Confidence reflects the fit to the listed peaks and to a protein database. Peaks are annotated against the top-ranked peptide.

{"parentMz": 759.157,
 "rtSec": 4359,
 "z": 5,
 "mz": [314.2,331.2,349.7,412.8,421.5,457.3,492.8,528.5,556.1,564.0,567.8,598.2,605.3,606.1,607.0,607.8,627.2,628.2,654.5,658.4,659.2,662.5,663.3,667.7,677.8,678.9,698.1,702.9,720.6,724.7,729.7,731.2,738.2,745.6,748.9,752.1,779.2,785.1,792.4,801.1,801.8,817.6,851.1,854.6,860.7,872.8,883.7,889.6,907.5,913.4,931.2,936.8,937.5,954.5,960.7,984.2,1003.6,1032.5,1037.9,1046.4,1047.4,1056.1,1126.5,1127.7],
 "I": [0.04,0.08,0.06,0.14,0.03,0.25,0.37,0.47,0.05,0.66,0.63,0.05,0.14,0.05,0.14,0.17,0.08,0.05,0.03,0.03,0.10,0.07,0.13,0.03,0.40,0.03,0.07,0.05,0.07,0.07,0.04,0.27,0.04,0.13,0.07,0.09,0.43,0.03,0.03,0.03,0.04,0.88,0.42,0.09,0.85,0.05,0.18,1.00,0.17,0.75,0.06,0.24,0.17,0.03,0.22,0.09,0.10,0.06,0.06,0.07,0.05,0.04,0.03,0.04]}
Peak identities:
745.6 y10²⁺
851.1 y12²⁺ +PN
731.2 y16³⁺
779.2 y18³⁺ +GS
817.6 y19³⁺ +D
860.7 y20³⁺ +E
889.6 y21³⁺ +S
936.8 y23³⁺ +AA
960.7 y24³⁺ +A
331.2 b1 +[+229.1629]-T
627.2 b5
913.4 b9
492.8 b10²⁺ +A
1126.5 b12 +AA
564.0 b12²⁺
457.3 a3 or b9²⁺
528.5 b11²⁺ or a4
Rank 1: [+229.1629]-TPGAAASGAAAASEDGSC[+57.0215]GC[+57.0215]LPNPGTFEEC[+57.0215]HRK[+229.1629]
Probability: 99%
Other possibilities: none in contention
Modified residues: a TMT 6/10/11-plex tag on the N-terminus, carbamidomethylation on C18, carbamidomethylation on C20, carbamidomethylation on C30 and a TMT 6/10/11-plex tag on K33; Elemental formula: C150[13C]8H249N45[15N]2O55S3; Monoisotopic mass: 3790.7503 Da; Share of listed intensity explained: 63%; Bond coverage: 11 of 32; From protein: Mitochondrial import receptor subunit TOM40 homolog (Tomm40, Q9QYA2); Location: 57-89; Organism: Mus musculus; Precursor neutral mass: 3790.749 Da; Order not fixed by the main ion series: P2-A5, A6-A9, G16-S17, C18-L21, P22-N23, P24-K33

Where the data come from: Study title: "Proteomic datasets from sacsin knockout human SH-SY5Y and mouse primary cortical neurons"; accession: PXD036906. The sample is from Mus musculus. The enzyme used for digestion was trypsin. The fragments were produced by CID. Expect fragment mass errors of up to 0.5 m/z.